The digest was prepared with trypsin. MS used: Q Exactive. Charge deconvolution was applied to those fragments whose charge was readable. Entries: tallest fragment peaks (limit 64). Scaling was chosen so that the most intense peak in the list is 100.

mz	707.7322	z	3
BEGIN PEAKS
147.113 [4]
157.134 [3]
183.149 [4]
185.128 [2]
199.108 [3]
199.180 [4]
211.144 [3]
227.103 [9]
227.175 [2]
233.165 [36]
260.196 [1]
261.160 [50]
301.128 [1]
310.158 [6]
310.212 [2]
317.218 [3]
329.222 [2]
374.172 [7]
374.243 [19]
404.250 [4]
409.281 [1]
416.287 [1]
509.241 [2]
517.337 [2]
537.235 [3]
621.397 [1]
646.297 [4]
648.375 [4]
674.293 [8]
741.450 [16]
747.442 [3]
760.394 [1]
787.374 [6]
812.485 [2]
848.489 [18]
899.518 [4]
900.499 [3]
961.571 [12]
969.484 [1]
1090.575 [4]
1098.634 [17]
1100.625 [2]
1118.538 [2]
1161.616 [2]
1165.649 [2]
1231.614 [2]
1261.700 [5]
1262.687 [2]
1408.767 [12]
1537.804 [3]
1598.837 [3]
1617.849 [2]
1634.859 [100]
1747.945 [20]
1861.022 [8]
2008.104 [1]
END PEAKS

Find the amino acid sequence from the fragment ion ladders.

The neutral mass of the precursor (m/z 707.7322, 3+) is 2120.175 Da.

Reading from the C-terminal end, the y series starts at water plus a proton (19.018):
y1 147.113: +128.095 = K
y2 260.196: +113.083 = L/I
y3 317.218: +57.022 = G
y4 404.250: +87.032 = S
y5 517.337: +113.087 = L/I
y6 648.375: +131.038 = M
y7 747.442: +99.067 = V
y8 848.489: +101.047 = T
y9 961.571: +113.082 = L/I
y10 1098.634: +137.063 = H
y11 1261.700: +163.066 = Y
y12 1408.767: +147.067 = F
y13 1537.804: +129.037 = E
y14 1634.859: +97.055 = P
y15 1747.945: +113.086 = L/I
y16 1861.022: +113.077 = L/I
y17 2008.104: +147.082 = F
What remains between the final y ion and the whole peptide (MH+)? 113.08 = L/I

The b ions, taken from the N-terminus, build up from a proton (1.007):
b2 261.160: +260.153 = a gap that may be F + L/I (this step gives no order)
b3 374.243: +113.083 = L/I

The peptide LFLLPEFYHITVMLSGIK is the match, with a theoretical mass of 2120.174 Da. Caveat: nothing in these steps tells L from I.

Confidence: very strong, 99%
Fragment assignments:
147.113  y1
260.196  y2
317.218  y3
404.250  y4
517.337  y5
648.375  y6
747.442  y7
848.489  y8
961.571  y9
1098.634  y10
1261.700  y11
1408.767  y12
1537.804  y13
1634.859  y14
1747.945  y15
1861.022  y16
2008.104  y17
261.160  b2
374.243  b3
760.394  y13-H2O++
233.165  a2
183.149  internal-LP-CO
199.108  internal-PE-CO
199.180  internal-LL-CO
211.144  internal-LP
227.103  internal-PE
227.175  internal-LL
301.128  internal-YH
374.172  internal-PEF
537.235  internal-PEFY
674.293  internal-PEFYH
787.374  internal-PEFYHI